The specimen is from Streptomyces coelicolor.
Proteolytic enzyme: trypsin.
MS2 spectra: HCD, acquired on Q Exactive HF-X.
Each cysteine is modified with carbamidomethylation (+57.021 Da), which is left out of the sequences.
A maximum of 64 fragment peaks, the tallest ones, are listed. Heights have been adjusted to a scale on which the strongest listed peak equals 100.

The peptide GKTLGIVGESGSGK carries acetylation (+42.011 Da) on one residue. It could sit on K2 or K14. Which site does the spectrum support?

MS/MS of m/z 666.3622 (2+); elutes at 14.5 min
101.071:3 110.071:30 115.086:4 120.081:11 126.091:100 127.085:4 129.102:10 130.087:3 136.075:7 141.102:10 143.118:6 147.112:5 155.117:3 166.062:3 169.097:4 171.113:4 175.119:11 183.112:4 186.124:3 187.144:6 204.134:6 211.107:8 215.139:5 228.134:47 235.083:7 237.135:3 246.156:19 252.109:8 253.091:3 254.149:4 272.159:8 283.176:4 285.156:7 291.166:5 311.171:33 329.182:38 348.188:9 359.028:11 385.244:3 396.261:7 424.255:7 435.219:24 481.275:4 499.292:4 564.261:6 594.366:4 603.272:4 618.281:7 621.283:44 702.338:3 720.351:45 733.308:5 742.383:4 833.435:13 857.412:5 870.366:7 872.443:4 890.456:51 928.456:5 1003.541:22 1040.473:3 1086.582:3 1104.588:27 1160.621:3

Ion evidence (b2 at 228.134, y8 at 720.351 and y10 at 890.456) fits K2, not K14. The answer is K2, corresponding to GK(ac)TLGIVGESGSGK.

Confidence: very strong
Ion assignments: [(147.112, "y1"), (204.134, "y2"), (291.166, "y3"), (348.188, "y4"), (435.219, "y5"), (564.261, "y6"), (621.283, "y7"), (720.351, "y8"), (833.435, "y9"), (890.456, "y10"), (1003.541, "y11"), (1104.588, "y12"), (228.134, "b2"), (329.182, "b3"), (499.292, "b5"), (129.102, "y1-H2O"), (130.087, "y1-NH3"), (186.124, "y2-H2O"), (603.272, "y7-H2O"), (702.338, "y8-H2O"), (872.443, "y10-H2O"), (1086.582, "y12-H2O"), (211.107, "b2-NH3"), (311.171, "b3-H2O"), (424.255, "b4-H2O"), (481.275, "b5-H2O"), (594.366, "b6-H2O"), (171.113, "int LG"), (187.144, "int TL-CO"), (215.139, "int TL"), (254.149, "int K(ac)T-H2O"), (272.159, "int K(ac)T"), (385.244, "int K(ac)TL"), (126.091, "imm(K(ac)-NH3)"), (143.118, "imm(K(ac))")]